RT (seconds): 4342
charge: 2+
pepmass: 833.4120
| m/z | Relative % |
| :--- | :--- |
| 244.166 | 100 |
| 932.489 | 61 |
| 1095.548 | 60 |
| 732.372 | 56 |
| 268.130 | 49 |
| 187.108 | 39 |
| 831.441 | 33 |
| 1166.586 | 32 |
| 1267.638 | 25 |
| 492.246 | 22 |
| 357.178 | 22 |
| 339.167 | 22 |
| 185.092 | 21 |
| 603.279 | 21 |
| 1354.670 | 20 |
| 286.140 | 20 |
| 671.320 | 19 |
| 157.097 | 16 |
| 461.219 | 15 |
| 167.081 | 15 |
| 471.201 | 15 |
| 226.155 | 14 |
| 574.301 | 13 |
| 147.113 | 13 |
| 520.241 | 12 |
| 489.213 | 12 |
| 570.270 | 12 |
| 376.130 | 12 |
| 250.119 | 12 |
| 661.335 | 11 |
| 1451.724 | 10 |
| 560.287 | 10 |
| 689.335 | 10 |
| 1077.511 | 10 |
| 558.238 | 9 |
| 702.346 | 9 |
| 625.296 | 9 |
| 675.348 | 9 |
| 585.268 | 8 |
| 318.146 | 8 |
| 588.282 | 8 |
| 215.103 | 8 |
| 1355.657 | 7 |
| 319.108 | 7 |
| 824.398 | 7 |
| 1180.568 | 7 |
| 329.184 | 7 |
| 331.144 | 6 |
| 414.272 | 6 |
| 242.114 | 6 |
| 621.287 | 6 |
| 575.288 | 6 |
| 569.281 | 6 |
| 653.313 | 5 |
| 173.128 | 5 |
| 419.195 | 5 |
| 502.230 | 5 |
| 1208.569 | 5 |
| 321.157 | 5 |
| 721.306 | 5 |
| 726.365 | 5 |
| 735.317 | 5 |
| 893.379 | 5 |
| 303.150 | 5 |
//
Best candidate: DVPSTAYTVGTC[Carbamidomethyl]GIPK 0.99
Elemental formula: C72H116N18O25S | Calculated monoisotopic mass: 1664.8080 Da | Precursor mass error: +0.9 ppm | Explained intensity: 68% | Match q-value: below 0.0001 | Precursor neutral mass: 1664.809 Da | Residues the ladder does not order: D1-V2, G13-I14
What each peak is: 147.11 (y1); 244.17 (y2); 414.27 (y4); 574.30 (y5); 675.35 (y6); 732.37 (y7); 831.44 (y8); 932.49 (y9); 1095.55 (y10); 1166.59 (y11); 1267.64 (y12); 1354.67 (y13); 1451.72 (y14); 726.37 (y14^2); 215.10 (b2); 226.16 (y2-18); 575.29 (y11-17^2); 187.11 (a2); 157.10 (int(VG)); 167.08 (int(PS-18)); 185.09 (int(PS)); 268.13 (int(PST-18)); 286.14 (int(PST)); 319.11 (int(GTC[Carbamidomethyl])); 331.14 (int(C[Carbamidomethyl]GI)); 357.18 (int(PSTA)); 376.13 (int(GTC[Carbamidomethyl]G)); 520.24 (int(PSTAY)); 621.29 (int(PSTAYT))

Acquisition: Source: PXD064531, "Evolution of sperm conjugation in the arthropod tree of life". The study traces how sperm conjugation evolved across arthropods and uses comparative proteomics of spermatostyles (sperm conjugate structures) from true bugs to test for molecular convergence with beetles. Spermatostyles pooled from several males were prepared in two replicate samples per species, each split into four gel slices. Recorded for this sample: organism: Cuerna striata; material: spermatostyles (pooled from several males); extract: SDS-PAGE gel slice, in-gel tryptic digest; fraction: gel slice 4. Proteins were digested with trypsin. The instrument used was Orbitrap Fusion Lumos.